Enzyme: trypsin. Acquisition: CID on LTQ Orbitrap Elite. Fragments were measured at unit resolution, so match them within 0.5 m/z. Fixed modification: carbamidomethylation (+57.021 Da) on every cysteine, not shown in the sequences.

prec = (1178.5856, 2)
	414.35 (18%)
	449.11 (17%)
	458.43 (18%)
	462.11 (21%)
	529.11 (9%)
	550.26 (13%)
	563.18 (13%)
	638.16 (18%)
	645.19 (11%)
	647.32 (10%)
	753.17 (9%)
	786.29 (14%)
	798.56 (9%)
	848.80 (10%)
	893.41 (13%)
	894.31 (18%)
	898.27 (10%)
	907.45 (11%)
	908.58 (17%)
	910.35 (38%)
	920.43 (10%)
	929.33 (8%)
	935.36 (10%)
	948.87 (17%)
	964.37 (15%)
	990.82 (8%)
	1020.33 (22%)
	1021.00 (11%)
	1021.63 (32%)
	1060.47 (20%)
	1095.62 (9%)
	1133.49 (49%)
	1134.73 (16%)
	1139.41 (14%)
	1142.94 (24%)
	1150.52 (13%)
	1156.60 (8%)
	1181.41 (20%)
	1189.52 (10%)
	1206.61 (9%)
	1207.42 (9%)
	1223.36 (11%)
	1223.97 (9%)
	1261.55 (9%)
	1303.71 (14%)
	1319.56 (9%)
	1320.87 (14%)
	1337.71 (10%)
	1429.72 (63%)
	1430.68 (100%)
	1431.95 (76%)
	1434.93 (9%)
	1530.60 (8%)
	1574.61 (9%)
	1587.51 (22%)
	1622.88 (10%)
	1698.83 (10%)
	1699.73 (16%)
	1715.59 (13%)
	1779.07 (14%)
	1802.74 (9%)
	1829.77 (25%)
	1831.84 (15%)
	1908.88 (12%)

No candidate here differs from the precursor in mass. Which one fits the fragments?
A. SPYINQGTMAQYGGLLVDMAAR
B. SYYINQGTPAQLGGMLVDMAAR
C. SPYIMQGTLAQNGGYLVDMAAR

B, sequence SYYINQGTPAQLGGMLVDMAAR. Looking at matched b and y ions, we get 6 for A, 13 for B and 5 for C.

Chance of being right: 99%
Peaks accounted for:
y5 563.18
y6-NH3 645.19
b8-NH3 910.35
y10 1020.33
b10 1095.62
y11 1133.49
b11 1223.36
y12 1261.55
b12-NH3 1319.56
y14 1429.72
y15 1530.60
y16 1587.51
y17-NH3 1698.83
y17 1715.59
y18 1829.77
b18 1908.88